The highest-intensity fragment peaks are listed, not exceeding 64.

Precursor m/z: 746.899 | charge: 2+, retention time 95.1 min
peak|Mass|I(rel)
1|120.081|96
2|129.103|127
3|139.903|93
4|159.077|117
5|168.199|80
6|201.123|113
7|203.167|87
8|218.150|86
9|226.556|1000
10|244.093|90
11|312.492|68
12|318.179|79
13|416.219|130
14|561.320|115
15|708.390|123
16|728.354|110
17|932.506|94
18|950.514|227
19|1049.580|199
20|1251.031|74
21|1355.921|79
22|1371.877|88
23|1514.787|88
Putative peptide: TGEGVVELFTEIAK
Match confidence: high, 90%
Molecular formula: C67H109N15O23
Calculated mass: 1491.7821 Da
Intensity explained: 41%
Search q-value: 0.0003
Observed mass: 1491.783 Da
Stretches of unproven order: T1-G2, E3-V5, E7-L8, T10-I12, A13-K14
Peak identities: 218.150 [y2] | 561.320 [y5] | 708.390 [y6] | 950.514 [y8] | 1049.580 [y9] | 159.077 [b2] | 129.103 [y1-H2O] | 201.123 [y2-NH3] | 932.506 [y8-H2O] | 244.093 [int. GEG] | 120.081 [immonium F]

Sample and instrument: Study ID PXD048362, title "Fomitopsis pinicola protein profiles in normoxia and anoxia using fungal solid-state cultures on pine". organism=Fomitopsis pinicola. Digestion enzyme: trypsin. Instrument used: Orbitrap Exploris 480.